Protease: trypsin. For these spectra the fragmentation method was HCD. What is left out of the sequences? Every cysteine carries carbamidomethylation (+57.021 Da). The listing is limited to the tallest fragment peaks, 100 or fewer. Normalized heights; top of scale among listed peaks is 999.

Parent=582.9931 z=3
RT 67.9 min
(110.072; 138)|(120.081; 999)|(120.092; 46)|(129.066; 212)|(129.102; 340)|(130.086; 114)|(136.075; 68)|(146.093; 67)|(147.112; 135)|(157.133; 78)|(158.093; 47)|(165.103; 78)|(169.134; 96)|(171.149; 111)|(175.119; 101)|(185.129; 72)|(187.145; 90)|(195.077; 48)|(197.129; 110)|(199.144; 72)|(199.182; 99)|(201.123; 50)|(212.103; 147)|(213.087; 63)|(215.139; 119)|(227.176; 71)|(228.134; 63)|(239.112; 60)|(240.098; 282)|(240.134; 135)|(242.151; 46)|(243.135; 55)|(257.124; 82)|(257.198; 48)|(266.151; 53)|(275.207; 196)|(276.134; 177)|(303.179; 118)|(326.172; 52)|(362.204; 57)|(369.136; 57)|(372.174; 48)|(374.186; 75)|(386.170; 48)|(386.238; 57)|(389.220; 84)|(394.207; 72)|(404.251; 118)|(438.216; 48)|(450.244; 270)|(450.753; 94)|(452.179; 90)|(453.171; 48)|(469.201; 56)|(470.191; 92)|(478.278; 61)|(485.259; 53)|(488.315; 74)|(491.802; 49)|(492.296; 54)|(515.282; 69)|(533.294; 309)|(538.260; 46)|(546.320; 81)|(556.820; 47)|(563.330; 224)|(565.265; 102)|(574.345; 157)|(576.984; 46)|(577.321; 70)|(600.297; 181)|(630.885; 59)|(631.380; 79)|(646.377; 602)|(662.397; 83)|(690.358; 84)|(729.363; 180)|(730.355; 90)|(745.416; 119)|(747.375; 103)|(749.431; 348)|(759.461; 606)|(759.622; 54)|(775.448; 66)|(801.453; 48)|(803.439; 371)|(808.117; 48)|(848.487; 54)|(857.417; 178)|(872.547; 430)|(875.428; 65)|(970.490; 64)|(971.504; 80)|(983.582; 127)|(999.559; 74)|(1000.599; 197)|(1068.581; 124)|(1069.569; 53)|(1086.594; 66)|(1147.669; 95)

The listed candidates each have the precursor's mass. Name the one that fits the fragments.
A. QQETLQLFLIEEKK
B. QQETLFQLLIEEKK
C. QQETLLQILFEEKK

B, QQETLFQLLIEEKK. Matching the b and y ions to the spectrum gives 12 for A, 16 for B and 10 for C.

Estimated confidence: almost certain, 99%
Assignments:
ion	m/z
y1	147.112
y2	275.207
y3	404.251
y4	533.294
y5	646.377
y6	759.461
y7	872.547
y8	1000.599
y9	1147.669
y9(2+)	574.345
y10(2+)	630.885
b2	257.124
b3	386.170
b5	600.297
b6	747.375
b7	875.428
y1-18	129.102
y1-17	130.086
y2-18	257.198
y3-18	386.238
y4-18	515.282
y8-17	983.582
y8-18(2+)	491.802
y8-17(2+)	492.296
y13-17(2+)	801.453
b2-18	239.112
b2-17	240.098
b3-17	369.136
b4-18	469.201
b4-17	470.191
b6-18	729.363
b6-17	730.355
b7-18	857.417
b8-18	970.490
parent-18(3+)	576.984
parent-17(3+)	577.321
int. TL-28	187.145
int. TL-18	197.129
int. LL-28	199.182
int. TL	215.139
int. LL	227.176
int. QL	242.151
int. IE	243.135
int. FQ	276.134
int. IEE	372.174
int. LFQ	389.220
int. LIEE	485.259
immonium F	120.081